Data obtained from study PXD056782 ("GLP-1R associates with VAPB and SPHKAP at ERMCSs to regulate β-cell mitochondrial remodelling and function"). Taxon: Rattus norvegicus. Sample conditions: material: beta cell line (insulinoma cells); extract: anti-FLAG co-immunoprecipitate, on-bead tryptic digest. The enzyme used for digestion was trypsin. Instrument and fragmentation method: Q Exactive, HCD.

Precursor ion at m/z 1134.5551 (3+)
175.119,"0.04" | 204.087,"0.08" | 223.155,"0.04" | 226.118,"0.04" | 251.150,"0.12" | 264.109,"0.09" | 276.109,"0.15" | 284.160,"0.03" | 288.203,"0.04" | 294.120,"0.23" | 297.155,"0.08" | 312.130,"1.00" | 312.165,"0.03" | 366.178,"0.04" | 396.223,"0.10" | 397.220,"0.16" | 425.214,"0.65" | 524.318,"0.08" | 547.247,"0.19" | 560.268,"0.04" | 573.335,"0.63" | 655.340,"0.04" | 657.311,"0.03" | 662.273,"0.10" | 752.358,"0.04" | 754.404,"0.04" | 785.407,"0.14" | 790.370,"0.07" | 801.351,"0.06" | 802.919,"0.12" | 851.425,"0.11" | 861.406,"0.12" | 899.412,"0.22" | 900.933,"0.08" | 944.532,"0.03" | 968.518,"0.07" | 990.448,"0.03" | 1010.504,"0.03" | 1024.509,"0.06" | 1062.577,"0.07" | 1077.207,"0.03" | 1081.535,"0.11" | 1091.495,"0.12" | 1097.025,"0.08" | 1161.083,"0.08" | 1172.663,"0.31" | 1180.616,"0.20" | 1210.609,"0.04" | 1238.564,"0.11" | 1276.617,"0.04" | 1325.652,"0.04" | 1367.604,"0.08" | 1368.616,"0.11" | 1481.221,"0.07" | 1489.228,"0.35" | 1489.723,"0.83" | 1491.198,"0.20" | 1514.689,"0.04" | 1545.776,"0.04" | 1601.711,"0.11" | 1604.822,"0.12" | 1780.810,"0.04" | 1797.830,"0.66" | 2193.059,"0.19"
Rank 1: SSHLPTEVTEKPQAVPVSFEFTEAKDENER, 99%
PTMs: none | Error: +0.3 ppm | Explained intensity: 71% | Source protein: Microtubule-associated protein 1B (Map1b, P15205) | Location: 1338-1367 | Organism: Rattus norvegicus | Neutral mass: 3400.643 Da | Residues the ladder does not order: S1-H3, P5-T6, T9-E10, P12-V15, P16-V17, E27-E29
Marked peaks: {"y1": 175.119, "y4": 547.247, "y5": 662.273, "y6": 790.370, "y7": 861.406, "y8": 990.448, "y9": 1091.495, "y10": 1238.564, "y11": 1367.604, "y12": 1514.689, "y13": 1601.711, "y13^2": 801.351, "y15": 1797.830, "y15^2": 899.412, "y19": 2193.059, "y19^2": 1097.025, "y20^2": 1161.083, "y23^2": 1325.652, "y26^2": 1489.228, "y27^2": 1545.776, "b3": 312.130, "b4": 425.214, "b6^2": 312.165, "b7": 752.358, "b8": 851.425, "b15": 1604.822, "b15^2": 802.919, "y15-NH3": 1780.810, "b3-H2O": 294.120, "a4": 397.220, "HL-CO internal": 223.155, "PQ internal": 226.118, "HL internal": 251.150, "PVS internal": 284.160, "PQA internal": 297.155, "PQAV internal": 396.223, "PVSFE internal": 560.268, "PTEVTE internal": 657.311, "y11 13C": 1368.616, "y26^2 13C": 1489.723}